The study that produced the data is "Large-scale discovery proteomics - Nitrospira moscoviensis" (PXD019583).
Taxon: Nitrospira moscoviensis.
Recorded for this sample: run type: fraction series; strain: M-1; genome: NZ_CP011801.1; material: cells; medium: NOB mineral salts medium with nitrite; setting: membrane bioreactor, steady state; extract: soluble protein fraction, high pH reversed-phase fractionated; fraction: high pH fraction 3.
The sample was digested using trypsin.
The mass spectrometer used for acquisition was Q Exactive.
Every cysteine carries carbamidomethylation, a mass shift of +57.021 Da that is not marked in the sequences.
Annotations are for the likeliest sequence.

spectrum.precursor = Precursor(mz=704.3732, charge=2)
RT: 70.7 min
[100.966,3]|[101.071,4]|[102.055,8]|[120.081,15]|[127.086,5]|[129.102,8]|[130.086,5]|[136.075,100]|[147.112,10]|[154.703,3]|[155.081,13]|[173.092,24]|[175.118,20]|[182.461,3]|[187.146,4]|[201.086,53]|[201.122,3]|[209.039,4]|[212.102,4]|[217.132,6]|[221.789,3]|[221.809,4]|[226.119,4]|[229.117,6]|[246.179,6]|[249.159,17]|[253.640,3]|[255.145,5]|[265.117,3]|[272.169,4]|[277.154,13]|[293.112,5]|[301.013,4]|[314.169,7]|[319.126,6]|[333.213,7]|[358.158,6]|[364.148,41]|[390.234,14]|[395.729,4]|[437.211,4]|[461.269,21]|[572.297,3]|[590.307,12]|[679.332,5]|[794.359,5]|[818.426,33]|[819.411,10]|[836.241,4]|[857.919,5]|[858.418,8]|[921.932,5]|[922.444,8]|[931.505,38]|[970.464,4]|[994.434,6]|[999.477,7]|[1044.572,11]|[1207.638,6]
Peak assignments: 147.112 y1 +K, 246.179 y2 +V, 333.213 y3 +S, 390.234 y4 +G, 461.269 y5 +A, 931.505 y9, 201.086 b2 +AE, 364.148 b3 +Y, 818.426 b7, 129.102 y1-H2O, 130.086 y1-NH3, 173.092 a2, 201.122 int(LD-CO), 229.117 int(LD), 249.159 int(YL-CO), 265.117 int(EY-CO), 277.154 int(YL), 293.112 int(EY), 314.169 int(LEA), 358.158 int(DLE), 102.055 E immonium, 136.075 Y immonium
Possible identities:
#1 AEYLLDLEAGSVK	good
Elemental formula: C63H102N14O22
Source protein: Co-chaperone protein HscB (Hsc20) (hscB, A0A0K2GIA3)
Species: Nitrospira moscoviensis
Measured neutral mass: 1406.732 Da
Stretches of unproven order: A1-E2, L5-L7